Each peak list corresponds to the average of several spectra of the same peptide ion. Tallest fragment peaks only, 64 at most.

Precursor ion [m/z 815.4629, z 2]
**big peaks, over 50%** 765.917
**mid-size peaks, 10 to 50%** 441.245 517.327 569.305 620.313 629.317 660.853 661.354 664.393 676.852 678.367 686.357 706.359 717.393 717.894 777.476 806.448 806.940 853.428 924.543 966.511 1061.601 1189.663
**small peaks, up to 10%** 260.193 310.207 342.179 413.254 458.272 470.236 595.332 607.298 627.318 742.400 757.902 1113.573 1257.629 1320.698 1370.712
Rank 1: VPIMQHFLFGSLIK
Estimated confidence: confident, 99%
Modified residues: none
Molecular formula: C79H124N18O17S
Share of listed intensity explained: 95%
Order taken from the database: G10-S11
Fragment ions: y2 = 260.193; b3 = 310.207; int. PIM = 342.179; a4 = 413.254; b4 = 441.245; int. PIMQ = 470.236; y5 = 517.327; b5 = 569.305; y10(2+) = 595.332; int. PIMQH = 607.298; b11-H2O(2+) = 620.313; b11(2+) = 629.317; y11(2+) = 660.853; y11(2+) iso1 = 661.354; y6 = 664.393; b12-H2O(2+) = 676.852; a6 = 678.367; b6 = 706.359; y12(2+) = 717.393; y12(2+) iso1 = 717.894; b13(2+) = 742.400; y13(2+) = 765.917; y7 = 777.476; precursor-H2O(2+) = 806.448; precursor-NH3(2+) = 806.940; b7 = 853.428; y8 = 924.543; b8 = 966.511; y9 = 1061.601; b9 = 1113.573; y10 = 1189.663; b11 = 1257.629; y11 = 1320.698; b12 = 1370.712

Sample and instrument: The sample under study is from Zea mays. Fragmentation type: CID.